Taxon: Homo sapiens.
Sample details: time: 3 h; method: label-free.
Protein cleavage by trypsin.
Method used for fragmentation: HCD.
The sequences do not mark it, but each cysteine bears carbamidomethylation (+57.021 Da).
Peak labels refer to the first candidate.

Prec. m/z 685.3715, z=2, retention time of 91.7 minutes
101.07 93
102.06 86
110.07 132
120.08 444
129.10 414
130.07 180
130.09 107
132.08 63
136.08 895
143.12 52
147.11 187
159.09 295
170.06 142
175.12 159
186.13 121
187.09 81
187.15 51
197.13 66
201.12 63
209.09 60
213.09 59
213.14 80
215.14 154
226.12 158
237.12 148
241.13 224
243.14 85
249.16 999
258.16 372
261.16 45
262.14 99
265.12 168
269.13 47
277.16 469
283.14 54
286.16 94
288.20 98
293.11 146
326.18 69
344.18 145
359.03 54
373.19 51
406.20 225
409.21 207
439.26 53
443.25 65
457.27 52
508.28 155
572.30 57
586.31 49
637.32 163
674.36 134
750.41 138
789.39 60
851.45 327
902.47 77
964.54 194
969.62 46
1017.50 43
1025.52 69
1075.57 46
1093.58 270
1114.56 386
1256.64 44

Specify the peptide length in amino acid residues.
The peptide is 11 residues long.

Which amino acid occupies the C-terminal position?
K, that is, lysine.

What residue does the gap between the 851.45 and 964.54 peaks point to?
The residue mass of leucine or isoleucine (L/I) is 113.08, which matches the gap of 113.09.

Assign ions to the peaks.
y1 +K at 147.11; y2 +D at 262.14; y3 +F at 409.21; y4 +V at 508.28; y5 +E at 637.32; y6 +I at 750.41; y7 +T at 851.45; y8 +I at 964.54; y9 +E at 1093.58; y10 +Y at 1256.64; b2 +LY at 277.16; b3 +E at 406.20; y1-H2O at 129.10; y1-NH3 at 130.09; y9-H2O at 1075.57; a2 at 249.16; int(IT-CO) at 187.15; int(IT-H2O) at 197.13; int(IT) at 215.14; int(YE-CO) at 265.12; int(YE) at 293.11; int(EIT) at 344.18; int(TIEV) at 443.25; int(EITI) at 457.27; immonium E at 102.06; immonium F at 120.08; immonium Y at 136.08

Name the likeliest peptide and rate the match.
1) LYEITIEVFDK	90%
Probable second peptide in the scan: WVTYFNKPDIDAWELR (3+, m/z 685.01): y1 at 175.12; b2 at 286.16; y2 at 288.20; y5 at 674.36; y6 at 789.39; y7 at 902.47; y8 at 1017.50; y9 at 1114.56